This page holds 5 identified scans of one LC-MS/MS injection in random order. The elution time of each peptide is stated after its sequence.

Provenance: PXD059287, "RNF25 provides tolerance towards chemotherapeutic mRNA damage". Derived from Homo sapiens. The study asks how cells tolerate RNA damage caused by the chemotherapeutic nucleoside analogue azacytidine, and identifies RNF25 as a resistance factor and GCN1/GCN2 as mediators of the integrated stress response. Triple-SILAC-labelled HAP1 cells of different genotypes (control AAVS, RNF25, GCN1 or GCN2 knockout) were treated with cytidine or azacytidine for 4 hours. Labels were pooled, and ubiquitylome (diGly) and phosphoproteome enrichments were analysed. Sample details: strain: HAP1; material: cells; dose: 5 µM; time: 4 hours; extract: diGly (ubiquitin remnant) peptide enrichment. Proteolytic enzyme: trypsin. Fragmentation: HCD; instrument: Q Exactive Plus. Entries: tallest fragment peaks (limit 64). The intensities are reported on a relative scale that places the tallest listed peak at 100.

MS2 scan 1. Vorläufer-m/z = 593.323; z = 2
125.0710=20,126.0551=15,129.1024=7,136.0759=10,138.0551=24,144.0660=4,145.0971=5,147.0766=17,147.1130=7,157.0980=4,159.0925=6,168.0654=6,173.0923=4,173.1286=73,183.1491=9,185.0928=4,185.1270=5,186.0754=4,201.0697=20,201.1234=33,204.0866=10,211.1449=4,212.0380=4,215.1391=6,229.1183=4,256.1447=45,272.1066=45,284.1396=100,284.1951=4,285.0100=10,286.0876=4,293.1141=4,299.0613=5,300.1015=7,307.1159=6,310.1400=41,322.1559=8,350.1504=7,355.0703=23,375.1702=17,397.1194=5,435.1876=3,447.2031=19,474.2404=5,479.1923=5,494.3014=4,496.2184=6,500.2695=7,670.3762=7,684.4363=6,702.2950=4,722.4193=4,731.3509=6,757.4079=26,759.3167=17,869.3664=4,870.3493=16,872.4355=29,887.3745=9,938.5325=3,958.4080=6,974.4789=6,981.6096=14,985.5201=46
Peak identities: 185.1270: y1 | 284.1951: y2 | 500.2695: y4 | 670.3762: y6 | 757.4079: y7 | 872.4355: y8 | 985.5201: y9 | 201.1234: b2 | 173.1286: a2
Candidates:
- TVLDSGISEVR(+10)	99%
Elution time: 44.1 minutes

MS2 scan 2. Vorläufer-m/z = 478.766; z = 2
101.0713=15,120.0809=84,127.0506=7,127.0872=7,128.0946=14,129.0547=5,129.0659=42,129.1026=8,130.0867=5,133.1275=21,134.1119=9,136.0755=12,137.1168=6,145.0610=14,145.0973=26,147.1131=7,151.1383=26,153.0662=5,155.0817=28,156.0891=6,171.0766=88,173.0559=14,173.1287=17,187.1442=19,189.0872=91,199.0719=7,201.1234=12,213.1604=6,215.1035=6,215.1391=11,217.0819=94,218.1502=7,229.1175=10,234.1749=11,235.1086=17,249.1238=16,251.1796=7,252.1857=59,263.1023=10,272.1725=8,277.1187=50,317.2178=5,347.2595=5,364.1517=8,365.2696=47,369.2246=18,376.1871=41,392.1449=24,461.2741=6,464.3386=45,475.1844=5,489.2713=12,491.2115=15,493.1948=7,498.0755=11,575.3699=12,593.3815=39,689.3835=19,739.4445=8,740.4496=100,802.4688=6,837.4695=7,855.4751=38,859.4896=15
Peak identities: 151.1383: y1 | 252.1857: y2 | 365.2696: y3 | 464.3386: y4 | 593.3815: y5 | 740.4496: y6 | 855.4751: y7 | 217.0819: b2 | 364.1517: b3 | 493.1948: b4 | 133.1275: y1-H2O | 134.1119: y1-NH3 | 234.1749: y2-H2O | 347.2595: y3-H2O | 575.3699: y5-H2O | 837.4695: y7-H2O | 199.0719: b2-H2O | 475.1844: b4-H2O | 189.0872: a2 | 187.1442: int LT-CO | 201.1234: int EV-CO | 213.1604: int VL | 215.1391: int LT | 229.1175: int EV | 235.1086: int DF-CO | 249.1238: int FE-CO | 263.1023: int DF | 277.1187: int FE | 376.1871: int FEV | 392.1449: int DFE | 489.2713: int FEVL | 491.2115: int DFEV | 120.0809: imm F
Candidates:
- TDFEVLTK(+4)	99%
Elution time: 45.1 minutes

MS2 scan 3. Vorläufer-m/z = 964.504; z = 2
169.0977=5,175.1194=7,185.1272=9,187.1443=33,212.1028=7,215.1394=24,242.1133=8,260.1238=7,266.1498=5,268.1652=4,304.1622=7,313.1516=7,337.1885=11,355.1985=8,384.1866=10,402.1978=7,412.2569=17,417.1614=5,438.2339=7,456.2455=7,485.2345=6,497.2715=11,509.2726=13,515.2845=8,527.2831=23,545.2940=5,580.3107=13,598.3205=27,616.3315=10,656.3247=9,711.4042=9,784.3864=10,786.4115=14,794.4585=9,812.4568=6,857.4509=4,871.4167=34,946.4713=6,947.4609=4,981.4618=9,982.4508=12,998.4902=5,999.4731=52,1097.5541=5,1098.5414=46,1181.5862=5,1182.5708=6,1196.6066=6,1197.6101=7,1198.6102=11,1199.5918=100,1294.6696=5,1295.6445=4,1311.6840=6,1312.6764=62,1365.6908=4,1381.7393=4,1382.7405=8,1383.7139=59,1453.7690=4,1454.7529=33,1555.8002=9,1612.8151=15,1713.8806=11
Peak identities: 185.1272: y1 | 412.2569: y3 | 527.2831: y4 | 656.3247: y5 | 784.3864: y6 | 871.4167: y7 | 999.4731: y8 | 1098.5414: y9 | 1199.5918: y10 | 1312.6764: y11 | 1383.7139: y12 | 1454.7529: y13 | 1555.8002: y14 | 1612.8151: y15 | 1713.8806: y16 | 215.1394: b2 | 545.2940: b6 | 616.3315: b7 | 509.2726: y4-H2O | 981.4618: y8-H2O | 982.4508: y8-NH3 | 1181.5862: y10-H2O | 1182.5708: y10-NH3 | 1294.6696: y11-H2O | 1295.6445: y11-NH3 | 1365.6908: y12-H2O | 355.1985: b4-H2O | 456.2455: b5-H2O | 598.3205: b7-H2O | 711.4042: b8-H2O | 812.4568: b9-H2O | 187.1443: a2 | 242.1133: int TGT-H2O | 260.1238: int TGT
Candidates:
- TLTGTAALTVQSQEDNLR(+10)	99%
Elution time: 50.4 minutes

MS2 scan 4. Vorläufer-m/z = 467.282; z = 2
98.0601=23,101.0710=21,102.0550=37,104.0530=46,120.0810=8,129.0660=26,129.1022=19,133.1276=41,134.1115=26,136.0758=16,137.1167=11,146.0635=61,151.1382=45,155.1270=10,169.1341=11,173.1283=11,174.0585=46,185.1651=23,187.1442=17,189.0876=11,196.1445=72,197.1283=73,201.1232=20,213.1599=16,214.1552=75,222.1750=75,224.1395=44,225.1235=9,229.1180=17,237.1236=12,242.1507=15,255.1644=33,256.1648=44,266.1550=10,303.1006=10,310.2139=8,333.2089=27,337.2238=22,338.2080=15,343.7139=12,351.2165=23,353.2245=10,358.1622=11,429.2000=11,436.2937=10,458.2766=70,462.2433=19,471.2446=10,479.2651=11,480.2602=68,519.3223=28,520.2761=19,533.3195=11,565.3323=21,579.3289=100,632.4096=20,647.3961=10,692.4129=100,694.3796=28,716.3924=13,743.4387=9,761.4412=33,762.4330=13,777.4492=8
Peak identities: 151.1382: y1 | 222.1750: y2 | 351.2165: y3 | 480.2602: y4 | 579.3289: y5 | 692.4129: y6 | 242.1507: b2 | 133.1276: y1-H2O | 134.1115: y1-NH3 | 333.2089: y3-H2O | 224.1395: b2-H2O | 225.1235: b2-NH3 | 337.2238: b3-H2O | 338.2080: b3-NH3 | 436.2937: b4-H2O | 565.3323: b5-H2O | 694.3796: b6-H2O | 101.0710: a1 | 214.1552: a2 | 458.2766: p-H2O++ | 185.1651: int IV-CO | 201.1232: int VE-CO | 213.1599: int IV | 229.1180: int VE | 358.1622: int VEE | 429.2000: int VEEA | 471.2446: int IVEE | 102.0550: imm E
Candidates:
- QIIVEEAK(+4)	99%
Elution time: 31.2 minutes

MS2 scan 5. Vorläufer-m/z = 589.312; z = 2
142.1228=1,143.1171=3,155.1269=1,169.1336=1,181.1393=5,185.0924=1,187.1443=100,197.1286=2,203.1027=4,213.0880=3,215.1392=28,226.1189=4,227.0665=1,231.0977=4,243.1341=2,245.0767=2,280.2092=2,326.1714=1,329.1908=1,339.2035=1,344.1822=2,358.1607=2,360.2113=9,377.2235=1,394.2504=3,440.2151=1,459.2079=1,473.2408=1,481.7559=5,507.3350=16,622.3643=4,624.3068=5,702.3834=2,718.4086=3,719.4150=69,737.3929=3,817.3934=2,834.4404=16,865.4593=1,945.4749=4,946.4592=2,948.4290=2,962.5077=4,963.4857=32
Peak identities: 181.1393: y1 | 280.2092: y2 | 394.2504: y3 | 507.3350: y4 | 622.3643: y5 | 719.4150: y6 | 360.2113: y6++ | 834.4404: y7 | 963.4857: y8 | 215.1392: b2 | 344.1822: b3 | 459.2079: b4 | 377.2235: y3-NH3 | 702.3834: y6-NH3 | 945.4749: y8-H2O | 946.4592: y8-NH3 | 473.2408: y8-H2O++ | 197.1286: b2-H2O | 326.1714: b3-H2O | 187.1443: a2 | 185.0924: int DP-CO | 213.0880: int DP | 227.0665: int ED-H2O | 243.1341: int LE | 245.0767: int ED | 358.1607: int LED | 440.2151: int PDLN
Candidates:
- TLEDPDLNVR(+6)	99%
Elution time: 41.9 minutes